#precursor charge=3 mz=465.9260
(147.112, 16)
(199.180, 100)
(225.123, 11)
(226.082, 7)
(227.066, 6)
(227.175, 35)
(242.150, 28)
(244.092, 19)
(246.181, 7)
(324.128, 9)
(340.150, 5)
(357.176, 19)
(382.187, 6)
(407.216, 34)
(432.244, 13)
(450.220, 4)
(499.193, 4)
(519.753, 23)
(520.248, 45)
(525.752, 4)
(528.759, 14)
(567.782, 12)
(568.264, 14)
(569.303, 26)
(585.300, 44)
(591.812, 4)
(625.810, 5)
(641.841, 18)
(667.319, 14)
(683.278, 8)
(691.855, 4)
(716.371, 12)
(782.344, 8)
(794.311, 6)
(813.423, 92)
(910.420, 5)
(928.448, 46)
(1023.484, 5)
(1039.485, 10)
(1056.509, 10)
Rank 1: LLLQDPFHE[Carbamidomethyl]VK
Reliability: 80%
Alternatives: LLLQDPFH[Carbamidomethyl]EVK 10%
The fragments leave the site open.
Explained peaks under the best match:
(147.112, 16) "y1"
(199.180, 100) "a2"
(225.123, 11) "?"
(226.082, 7) "?"
(227.066, 6) "?"
(227.175, 35) "b2"
(242.150, 28) "int LQ"
(244.092, 19) "int QD"
(246.181, 7) "y2"
(324.128, 9) "int HE[Carbamidomethyl]"
(340.150, 5) "?"
(357.176, 19) "int LQD"
(382.187, 6) "int PFH"
(407.216, 34) "y6++"
(432.244, 13) "y3"
(450.220, 4) "?"
(499.193, 4) "?"
(519.753, 23) "y8-H2O++"
(520.248, 45) "y8-NH3++"
(525.752, 4) "?"
(528.759, 14) "y8++"
(567.782, 12) "?"
(568.264, 14) "?"
(569.303, 26) "y4"
(585.300, 44) "y9++"
(591.812, 4) "?"
(625.810, 5) "?"
(641.841, 18) "y10++"
(667.319, 14) "int PFHE[Carbamidomethyl]V"
(683.278, 8) "?"
(691.855, 4) "?"
(716.371, 12) "y5"
(782.344, 8) "?"
(794.311, 6) "?"
(813.423, 92) "y6"
(910.420, 5) "?"
(928.448, 46) "y7"
(1023.484, 5) "?"
(1039.485, 10) "y8-NH3"
(1056.509, 10) "y8"

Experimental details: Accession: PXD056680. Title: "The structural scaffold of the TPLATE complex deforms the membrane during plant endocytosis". Organism: Arabidopsis thaliana. Proteins were subjected to digestion with trypsin.